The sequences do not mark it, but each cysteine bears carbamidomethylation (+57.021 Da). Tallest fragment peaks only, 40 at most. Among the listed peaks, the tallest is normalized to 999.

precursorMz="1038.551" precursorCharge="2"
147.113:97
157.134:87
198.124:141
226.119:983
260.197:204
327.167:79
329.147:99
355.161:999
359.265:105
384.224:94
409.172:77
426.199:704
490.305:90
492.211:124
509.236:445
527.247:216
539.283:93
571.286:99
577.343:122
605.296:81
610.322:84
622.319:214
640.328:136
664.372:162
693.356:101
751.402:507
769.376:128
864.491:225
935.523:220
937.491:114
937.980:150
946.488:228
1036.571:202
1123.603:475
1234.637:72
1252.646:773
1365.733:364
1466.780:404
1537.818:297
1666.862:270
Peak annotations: 147.113 [y1 +K], 260.197 [y2 +I], 359.265 [y3 +V], 490.305 [y4 +M], 577.343 [y5 +S], 664.372 [y6 +S], 751.402 [y7 +S], 864.491 [y8 +I], 935.523 [y9 +A], 1036.571 [y10 +T], 1123.603 [y11 +S], 1252.646 [y12 +E], 1365.733 [y13 +I], 1466.780 [y14 +T], 1537.818 [y15 +A], 1666.862 [y16 +E], 946.488 [y18++ +PQ], 539.283 [b5], 610.322 [b6 +A], 1234.637 [y12-H2O], 937.491 [y18-H2O++], 937.980 [y18-NH3++], 693.356 [b7-H2O], 157.134 [a2], 198.124 [internal-PQ-CO], 226.119 [internal-PQ], 329.147 [internal-QEA], 355.161 [internal-PQE], 426.199 [internal-PQEA], 527.247 [internal-PQEAT], 640.328 [internal-PQEATI]
Likeliest peptide: ALPQEATIESTAISSSMVIK
Conf.: near certain
Other possibilities: -
Chemical formula: C89H154N22O32S; Theoretical neutral mass: 2075.0820 Da; Intensity explained: 87%; Cleavages seen: 17 of 19; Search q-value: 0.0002; Precursor neutral mass: 2075.087 Da

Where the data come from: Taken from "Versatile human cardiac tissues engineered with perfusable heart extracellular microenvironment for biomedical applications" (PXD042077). Sample species: Sus scrofa domesticus. For digestion, trypsin was used. Mass spectrometer Q Exactive HF, fragmentation HCD.